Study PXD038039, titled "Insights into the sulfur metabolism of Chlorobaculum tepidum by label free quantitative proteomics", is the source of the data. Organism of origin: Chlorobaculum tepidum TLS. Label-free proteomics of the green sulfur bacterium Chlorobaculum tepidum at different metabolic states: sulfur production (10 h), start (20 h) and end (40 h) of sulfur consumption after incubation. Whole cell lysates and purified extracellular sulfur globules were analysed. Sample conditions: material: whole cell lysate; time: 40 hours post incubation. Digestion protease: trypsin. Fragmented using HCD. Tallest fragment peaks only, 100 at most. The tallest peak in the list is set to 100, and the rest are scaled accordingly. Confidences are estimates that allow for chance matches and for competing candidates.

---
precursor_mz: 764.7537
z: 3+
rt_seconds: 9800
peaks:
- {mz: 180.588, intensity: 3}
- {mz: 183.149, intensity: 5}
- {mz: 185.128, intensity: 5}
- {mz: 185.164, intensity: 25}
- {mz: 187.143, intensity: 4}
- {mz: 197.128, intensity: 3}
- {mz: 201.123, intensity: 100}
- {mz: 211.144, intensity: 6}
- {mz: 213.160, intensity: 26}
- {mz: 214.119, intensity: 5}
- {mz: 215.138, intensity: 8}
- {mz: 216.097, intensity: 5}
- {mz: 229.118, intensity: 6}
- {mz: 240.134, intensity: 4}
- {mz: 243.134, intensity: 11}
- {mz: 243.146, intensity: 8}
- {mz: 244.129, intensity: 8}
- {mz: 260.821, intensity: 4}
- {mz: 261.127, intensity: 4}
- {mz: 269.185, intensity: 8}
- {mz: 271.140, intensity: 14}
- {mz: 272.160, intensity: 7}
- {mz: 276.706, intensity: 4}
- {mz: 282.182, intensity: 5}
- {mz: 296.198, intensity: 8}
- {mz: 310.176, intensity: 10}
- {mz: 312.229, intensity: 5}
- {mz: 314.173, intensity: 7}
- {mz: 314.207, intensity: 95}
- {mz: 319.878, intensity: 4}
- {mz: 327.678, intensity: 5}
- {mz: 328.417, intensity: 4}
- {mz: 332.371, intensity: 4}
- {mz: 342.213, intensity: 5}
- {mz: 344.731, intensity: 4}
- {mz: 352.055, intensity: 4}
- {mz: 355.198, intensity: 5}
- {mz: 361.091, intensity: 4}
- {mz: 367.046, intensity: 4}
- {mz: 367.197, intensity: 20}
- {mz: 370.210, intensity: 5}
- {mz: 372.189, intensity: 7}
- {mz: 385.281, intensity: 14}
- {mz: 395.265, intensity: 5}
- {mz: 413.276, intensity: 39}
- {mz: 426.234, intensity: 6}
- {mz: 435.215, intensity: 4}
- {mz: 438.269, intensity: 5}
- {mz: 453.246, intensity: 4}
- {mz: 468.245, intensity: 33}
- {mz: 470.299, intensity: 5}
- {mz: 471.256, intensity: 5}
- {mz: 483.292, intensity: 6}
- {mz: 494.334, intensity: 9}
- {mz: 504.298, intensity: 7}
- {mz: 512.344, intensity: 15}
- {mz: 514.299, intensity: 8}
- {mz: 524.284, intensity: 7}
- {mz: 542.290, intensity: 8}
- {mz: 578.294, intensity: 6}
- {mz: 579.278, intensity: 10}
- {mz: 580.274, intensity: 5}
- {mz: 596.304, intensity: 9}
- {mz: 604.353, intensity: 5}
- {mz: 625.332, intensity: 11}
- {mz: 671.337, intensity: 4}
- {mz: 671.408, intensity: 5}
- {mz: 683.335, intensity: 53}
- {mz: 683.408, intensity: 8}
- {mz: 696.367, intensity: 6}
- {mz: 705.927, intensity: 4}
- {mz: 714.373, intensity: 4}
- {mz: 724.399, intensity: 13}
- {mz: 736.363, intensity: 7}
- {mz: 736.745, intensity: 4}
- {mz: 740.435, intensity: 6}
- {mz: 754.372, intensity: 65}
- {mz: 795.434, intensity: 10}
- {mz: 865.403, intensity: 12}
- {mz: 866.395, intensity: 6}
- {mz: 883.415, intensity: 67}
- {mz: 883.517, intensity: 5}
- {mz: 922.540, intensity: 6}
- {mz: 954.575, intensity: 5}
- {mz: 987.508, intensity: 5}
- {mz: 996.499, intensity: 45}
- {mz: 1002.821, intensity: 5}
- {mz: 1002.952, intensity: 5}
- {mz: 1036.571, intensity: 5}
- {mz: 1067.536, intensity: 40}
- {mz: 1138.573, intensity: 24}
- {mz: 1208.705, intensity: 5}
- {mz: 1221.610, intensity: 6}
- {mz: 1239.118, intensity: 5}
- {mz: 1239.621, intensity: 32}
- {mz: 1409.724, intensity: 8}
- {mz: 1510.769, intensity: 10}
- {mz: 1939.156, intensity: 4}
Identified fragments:
185.128 int. AL
185.164 int. VL-CO
187.143 int. LT-CO
197.128 int. LT-H2O
201.123 b2
213.160 int. VL
214.119 int. VGG
215.138 int. LT
216.097 int. SQ
243.134 int. LE
244.129 int. TAA
271.140 int. VGGG
272.160 int. TGL
296.198 b3-H2O
310.176 y2
312.229 int. VLV
314.173 int. ALE
314.207 b3
367.197 y3
385.281 a4
395.265 b4-H2O
413.276 b4
468.245 y4
494.334 b5-H2O
512.344 b5
578.294 y5-H2O
579.278 y5-NH3
596.304 y5
683.335 y6
683.408 b8
696.367 y14-H2O++
736.363 y7-H2O
754.372 y7
865.403 y8-H2O
866.395 y8-NH3
883.415 y8
883.517 b10
922.540 b11-H2O
996.499 y9
1067.536 y10
1138.573 y11
1221.610 y12-H2O
1239.621 y12
1409.724 y14
1510.769 y15
Shortlist:
1. TVLVVGGGVTGLTAALEASQTGYK: 0.99
Modified residues: none; Precursor error: +0.9 ppm; Backbone bonds with an ion: 18 of 23; Protein's organism: Chlorobaculum tepidum